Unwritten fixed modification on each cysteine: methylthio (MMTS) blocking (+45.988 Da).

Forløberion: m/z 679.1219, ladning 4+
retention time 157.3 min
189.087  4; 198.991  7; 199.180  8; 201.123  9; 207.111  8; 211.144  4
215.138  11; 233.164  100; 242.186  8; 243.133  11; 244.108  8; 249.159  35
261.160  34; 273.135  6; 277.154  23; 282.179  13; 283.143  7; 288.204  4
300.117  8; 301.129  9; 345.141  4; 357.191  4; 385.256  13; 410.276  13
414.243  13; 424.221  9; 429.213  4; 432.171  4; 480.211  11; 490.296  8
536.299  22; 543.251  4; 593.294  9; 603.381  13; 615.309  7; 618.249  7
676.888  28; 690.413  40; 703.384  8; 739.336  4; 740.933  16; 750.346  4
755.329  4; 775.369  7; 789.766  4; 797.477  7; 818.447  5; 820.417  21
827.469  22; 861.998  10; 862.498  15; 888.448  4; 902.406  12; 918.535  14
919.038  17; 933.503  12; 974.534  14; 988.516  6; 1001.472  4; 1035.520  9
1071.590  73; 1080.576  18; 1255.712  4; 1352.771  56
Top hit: IFSTENWLEIKPALPFHSLTITR
Estimated confidence: 99%
Alternative assignments: nothing close
Modified residues: none; Calculated mass: 2712.4639 Da; Mass error: -2.0 ppm; Share of listed intensity explained: 68%; Cleavages seen: 13 of 22; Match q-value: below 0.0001; Protein match: Elongator complex protein 2 (ELP2, P42935); Position in protein: 589-611; Residues whose order the peaks leave open: I1-F2, S3-W7, A13-L14, T20-R23
Ions assigned:
* 490.296 = y4
* 603.381 = y5
* 690.413 = y6
* 827.469 = y7
* 414.243 = y7++
* 974.534 = y8
* 1071.590 = y9
* 536.299 = y9++
* 1255.712 = y11
* 1352.771 = y12
* 676.888 = y12++
* 740.933 = y13++
* 797.477 = y14++
* 861.998 = y15++
* 918.535 = y16++
* 818.447 = y21+++
* 261.160 = b2
* 233.164 = a2
* 189.087 = int ST
* 201.123 = int SL
* 211.144 = int LP
* 215.138 = int LT
* 242.186 = int IK
* 243.133 = int LE
* 273.135 = int NW-CO
* 282.179 = int PAL
* 301.129 = int NW
* 345.141 = int TEN
* 410.276 = int IKPA
* 429.213 = int WLE
* 432.171 = int STEN
* 543.251 = int ENWL
* 862.498 = y15++ 13C
* 919.038 = y16++ 13C

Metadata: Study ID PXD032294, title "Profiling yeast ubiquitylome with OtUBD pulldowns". Organism(s): Saccharomyces cerevisiae. Sample conditions: material: whole cell lysate, affinity pulldown eluate; medium: YPD; time: mid-exponential phase. Cleaved with trypsin. Spectra from Q Exactive.